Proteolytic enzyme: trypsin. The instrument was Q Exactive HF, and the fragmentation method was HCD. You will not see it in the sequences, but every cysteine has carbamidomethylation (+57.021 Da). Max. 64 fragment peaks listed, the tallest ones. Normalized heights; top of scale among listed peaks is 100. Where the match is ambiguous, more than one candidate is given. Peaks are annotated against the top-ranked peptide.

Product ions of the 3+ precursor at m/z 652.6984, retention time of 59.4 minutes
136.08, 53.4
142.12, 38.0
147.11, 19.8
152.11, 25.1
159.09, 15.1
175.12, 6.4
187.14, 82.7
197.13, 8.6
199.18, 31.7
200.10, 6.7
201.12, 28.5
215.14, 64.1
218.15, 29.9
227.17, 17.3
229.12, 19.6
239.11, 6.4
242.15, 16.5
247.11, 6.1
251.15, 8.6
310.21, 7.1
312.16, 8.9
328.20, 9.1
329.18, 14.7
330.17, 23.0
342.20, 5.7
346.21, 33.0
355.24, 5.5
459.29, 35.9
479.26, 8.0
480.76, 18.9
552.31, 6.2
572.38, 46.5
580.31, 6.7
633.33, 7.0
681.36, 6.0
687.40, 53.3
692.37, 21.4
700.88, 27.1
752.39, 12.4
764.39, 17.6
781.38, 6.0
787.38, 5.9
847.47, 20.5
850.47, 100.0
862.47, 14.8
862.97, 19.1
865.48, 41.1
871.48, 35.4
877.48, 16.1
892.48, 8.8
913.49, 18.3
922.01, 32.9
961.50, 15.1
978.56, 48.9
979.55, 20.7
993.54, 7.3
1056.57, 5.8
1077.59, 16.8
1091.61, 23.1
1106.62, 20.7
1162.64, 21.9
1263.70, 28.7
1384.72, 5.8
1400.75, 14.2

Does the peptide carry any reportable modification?
None to report.

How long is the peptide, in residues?
Its length is 17 residues.

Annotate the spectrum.
136.08 is immonium Y | 147.11 is y(1) | 187.14 is a(2) | 197.13 is b(2)-18 | 199.18 is int LL-28 | 200.10 is int QA | 201.12 is y(2)-17 | 215.14 is b(2) | 218.15 is y(2) | 227.17 is int LL | 229.12 is int DL | 239.11 is int HT | 242.15 is int LQ | 251.15 is int LH | 312.16 is b(3)-18 | 328.20 is y(3)-18 | 329.18 is y(3)-17 | 330.17 is b(3) | 342.20 is int DLL | 346.21 is y(3) | 355.24 is int LLQ | 459.29 is y(4) | 479.26 is int DLLH | 480.76 is y(8)-18^2 | 572.38 is y(5) | 687.40 is y(6) | 692.37 is y(12)-17^2 | 700.88 is y(12)^2 | 847.47 is b(8)-18 | 850.47 is y(7) | 862.47 is y(15)-18^2 | 862.97 is y(15)-17^2 | 865.48 is b(8) | 871.48 is y(15)^2 | 913.49 is y(16)-17^2 | 922.01 is y(16)^2 | 961.50 is y(8)-17 | 978.56 is b(9) | 1091.61 is y(9) | 1106.62 is b(10) | 1162.64 is y(10) | 1263.70 is y(11) | 1384.72 is b(12) | 1400.75 is y(12)

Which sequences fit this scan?
1. LTDLLHTALQYDLLQAK (confident)

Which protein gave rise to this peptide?
Sll0147 protein (sll0147, P74454), residues 496 to 512.

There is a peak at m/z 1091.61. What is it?
m/z 1091.61 is due to y(9), that is, the last 9 residues (LQYDLLQAK), charge 1+.

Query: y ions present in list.
y1, y2, y3, y4, y5, y6, y7, y9, y10, y11, y12, y15 and y16.

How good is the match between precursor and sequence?
The mass error is +0.3 ppm, as the calculated m/z is 652.6982.